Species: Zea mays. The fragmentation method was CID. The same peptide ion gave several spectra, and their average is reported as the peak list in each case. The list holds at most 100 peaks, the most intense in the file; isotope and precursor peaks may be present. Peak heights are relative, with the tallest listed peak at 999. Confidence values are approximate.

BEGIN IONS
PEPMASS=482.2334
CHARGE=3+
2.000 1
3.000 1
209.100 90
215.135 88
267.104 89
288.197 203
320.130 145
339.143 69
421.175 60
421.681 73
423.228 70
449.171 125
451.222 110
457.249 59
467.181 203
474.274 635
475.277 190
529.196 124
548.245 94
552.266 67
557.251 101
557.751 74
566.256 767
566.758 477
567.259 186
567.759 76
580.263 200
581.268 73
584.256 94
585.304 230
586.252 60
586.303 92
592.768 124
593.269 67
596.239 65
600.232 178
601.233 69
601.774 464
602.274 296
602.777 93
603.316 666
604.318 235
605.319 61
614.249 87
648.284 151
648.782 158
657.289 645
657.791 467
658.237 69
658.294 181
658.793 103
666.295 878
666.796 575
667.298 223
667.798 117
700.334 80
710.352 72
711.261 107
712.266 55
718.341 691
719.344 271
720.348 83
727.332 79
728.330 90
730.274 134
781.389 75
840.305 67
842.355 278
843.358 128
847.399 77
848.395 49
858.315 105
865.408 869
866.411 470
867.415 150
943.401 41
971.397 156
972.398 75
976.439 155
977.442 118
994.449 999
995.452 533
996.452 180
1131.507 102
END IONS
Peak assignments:
288.197	y2
474.274	y3
603.316	y4
718.341	y5
865.408	y6
994.449	y7
1131.507	y8
566.256	y8²⁺
601.774	y9²⁺
666.295	y10²⁺
451.222	b4
580.263	b5
727.332	b6
842.355	b7
421.681	b7²⁺
971.397	b8
457.249	y3-NH3
585.304	y4-H2O
700.334	y5-H2O
847.399	y6-H2O
976.439	y7-H2O
557.251	y8-H2O²⁺
592.768	y9-H2O²⁺
657.289	y10-H2O²⁺
215.135	a2
423.228	a4
552.266	a5
943.401	a8
209.100	int AH
267.104	int HE
467.181	int EAHE
529.196	int HEFD
475.277	y3 M+1
557.751	y8-H2O²⁺ M+1
566.758	y8²⁺ M+1
567.259	y8²⁺ M+2
567.759	y8²⁺ M+3
581.268	b5 M+1
586.303	y4-H2O M+1
593.269	y9-H2O²⁺ M+1
602.274	y9²⁺ M+1
602.777	y9²⁺ M+2
604.318	y4 M+1
605.319	y4 M+2
657.791	y10-H2O²⁺ M+1
658.294	y10-H2O²⁺ M+2
658.793	y10-H2O²⁺ M+3
666.796	y10²⁺ M+1
667.298	y10²⁺ M+2
667.798	y10²⁺ M+3
719.344	y5 M+1
720.348	y5 M+2
843.358	b7 M+1
848.395	y6-H2O M+1
866.411	y6 M+1
867.415	y6 M+2
972.398	b8 M+1
977.442	y7-H2O M+1
995.452	y7 M+1
996.452	y7 M+2
Proposed peptides:
  LEAHEFDEWIR - very strong, 99%
PTMs: none | Formula: C66H93N17O20 | Calculated mass: 1443.6783 Da | Bond coverage: 9 of 10 | Residues whose order the peaks leave open: I10-R11